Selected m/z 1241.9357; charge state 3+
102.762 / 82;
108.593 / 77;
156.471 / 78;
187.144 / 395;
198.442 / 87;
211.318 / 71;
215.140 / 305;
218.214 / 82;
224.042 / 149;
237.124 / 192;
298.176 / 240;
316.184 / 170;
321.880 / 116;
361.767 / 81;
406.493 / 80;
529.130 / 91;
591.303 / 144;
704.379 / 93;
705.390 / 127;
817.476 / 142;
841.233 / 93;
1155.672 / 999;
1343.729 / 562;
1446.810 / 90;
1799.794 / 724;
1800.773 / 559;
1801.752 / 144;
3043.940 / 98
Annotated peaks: {"1799.794": "y15+", "187.144": "a2+", "215.140": "b2+", "298.176": "b3-H2O+", "316.184": "b3+", "817.476": "b8+"}
Best match: TLTGLAFLMTMVTAMLGTAFVM[Oxidation]ASGTVYNNYFDR
Confidence: uncertain, 50%
Alternatives: nothing close

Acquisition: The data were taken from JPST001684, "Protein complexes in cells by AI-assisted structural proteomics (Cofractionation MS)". Biological source: Bacillus subtilis subsp. subtilis str. 168. Recorded for this sample: strain: 168. Digest: trypsin. Instrument used: Q Exactive.